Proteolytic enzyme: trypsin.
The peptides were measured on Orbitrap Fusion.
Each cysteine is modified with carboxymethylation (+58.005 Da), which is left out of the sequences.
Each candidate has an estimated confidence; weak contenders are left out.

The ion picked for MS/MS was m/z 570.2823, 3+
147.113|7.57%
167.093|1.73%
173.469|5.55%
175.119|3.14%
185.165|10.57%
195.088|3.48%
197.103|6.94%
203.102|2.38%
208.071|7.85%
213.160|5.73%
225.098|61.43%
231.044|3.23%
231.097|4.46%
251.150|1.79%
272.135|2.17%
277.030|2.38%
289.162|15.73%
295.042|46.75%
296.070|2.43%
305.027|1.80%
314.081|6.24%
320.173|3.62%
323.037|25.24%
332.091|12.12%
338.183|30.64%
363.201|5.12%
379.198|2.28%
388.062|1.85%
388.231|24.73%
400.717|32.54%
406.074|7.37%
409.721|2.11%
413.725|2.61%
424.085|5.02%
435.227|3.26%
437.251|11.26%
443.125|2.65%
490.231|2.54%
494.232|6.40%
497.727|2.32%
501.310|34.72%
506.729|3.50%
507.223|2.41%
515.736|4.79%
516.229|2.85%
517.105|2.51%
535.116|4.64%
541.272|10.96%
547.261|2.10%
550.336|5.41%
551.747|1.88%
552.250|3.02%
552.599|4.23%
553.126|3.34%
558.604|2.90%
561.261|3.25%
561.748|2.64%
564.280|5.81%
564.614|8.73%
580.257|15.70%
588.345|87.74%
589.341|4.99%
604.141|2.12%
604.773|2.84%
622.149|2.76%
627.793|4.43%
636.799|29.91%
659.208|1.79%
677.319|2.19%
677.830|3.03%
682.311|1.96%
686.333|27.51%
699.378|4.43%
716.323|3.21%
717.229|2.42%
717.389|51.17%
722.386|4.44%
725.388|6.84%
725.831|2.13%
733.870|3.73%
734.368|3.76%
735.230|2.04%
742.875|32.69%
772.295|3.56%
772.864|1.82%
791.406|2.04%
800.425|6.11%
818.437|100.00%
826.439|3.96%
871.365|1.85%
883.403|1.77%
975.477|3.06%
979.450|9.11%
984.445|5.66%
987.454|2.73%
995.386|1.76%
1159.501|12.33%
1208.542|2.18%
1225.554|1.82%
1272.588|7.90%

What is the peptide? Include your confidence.
SHLVLGDCTHSPGSLK
Confidence: high, 99%

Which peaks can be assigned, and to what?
[(147.113, "y1"), (185.165, "internal-LV-CO"), (197.103, "a2"), (213.160, "internal-LV"), (225.098, "b2"), (251.150, "internal-HL"), (320.173, "b3-H2O"), (338.183, "b3"), (363.201, "y7²⁺"), (413.725, "y8²⁺"), (437.251, "b4"), (494.232, "y9²⁺"), (501.310, "y5"), (541.272, "y15³⁺"), (550.336, "b5"), (551.747, "y10²⁺"), (552.250, "b10-H2O²⁺"), (561.261, "b10²⁺"), (564.280, "precursor-H2O³⁺"), (564.614, "precursor-NH3³⁺"), (580.257, "y11²⁺"), (589.341, "b6-H2O"), (604.773, "b11²⁺"), (627.793, "y12-H2O²⁺"), (636.799, "y12²⁺"), (686.333, "y13²⁺"), (716.323, "b14-H2O²⁺"), (722.386, "b7"), (725.388, "y7"), (733.870, "y14-H2O²⁺"), (734.368, "y14-NH3²⁺"), (742.875, "y14²⁺"), (772.864, "b15-H2O²⁺"), (826.439, "y8"), (883.403, "b8"), (984.445, "b9"), (987.454, "y9"), (1159.501, "y11"), (1208.542, "b11"), (1272.588, "y12")]
Looks chimeric with: CCTESLVNR (2+, m/z 570.74): y1 175.119, y2 289.162, b2 323.037, y3 388.231, b3 424.085, b4 553.126, y5 588.345, y6 717.389, y7 818.437, y8 979.450